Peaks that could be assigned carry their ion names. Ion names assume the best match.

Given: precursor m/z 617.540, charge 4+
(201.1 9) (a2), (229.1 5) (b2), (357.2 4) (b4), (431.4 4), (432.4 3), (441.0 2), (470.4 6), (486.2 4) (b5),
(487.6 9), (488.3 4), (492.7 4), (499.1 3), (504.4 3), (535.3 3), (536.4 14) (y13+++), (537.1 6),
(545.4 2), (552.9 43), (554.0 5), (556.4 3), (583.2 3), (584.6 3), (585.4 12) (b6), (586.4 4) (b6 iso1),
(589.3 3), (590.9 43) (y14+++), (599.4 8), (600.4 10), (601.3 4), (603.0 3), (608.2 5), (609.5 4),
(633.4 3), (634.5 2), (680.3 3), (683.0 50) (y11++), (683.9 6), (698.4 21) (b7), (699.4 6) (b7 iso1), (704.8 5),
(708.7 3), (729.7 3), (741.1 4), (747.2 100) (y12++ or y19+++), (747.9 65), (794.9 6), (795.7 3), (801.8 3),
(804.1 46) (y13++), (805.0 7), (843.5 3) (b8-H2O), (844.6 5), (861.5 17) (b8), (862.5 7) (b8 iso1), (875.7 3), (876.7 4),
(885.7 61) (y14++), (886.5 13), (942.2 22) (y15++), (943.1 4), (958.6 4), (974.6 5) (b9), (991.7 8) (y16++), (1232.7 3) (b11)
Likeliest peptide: DIGAEVIYLEEMPEEERGEMK
Est. probability: 99%
Modifications: none
Monoisotopic mass: 2466.1294 Da
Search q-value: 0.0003

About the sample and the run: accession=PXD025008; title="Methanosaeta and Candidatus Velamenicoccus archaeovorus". Experimental condition: run type: fraction series; organism: Methanosaeta and Candidatus Velamenicoccus archaeovorus (enrichment culture); material: cells; medium: methanogenic medium with limonene as carbon source; fraction: gel slice 10. The digesting enzyme was trypsin. Tandem mass spectra were obtained on LTQ Orbitrap Velos by means of CID fragmentation. Low-resolution MS/MS; allow 0.5 m/z on fragment masses.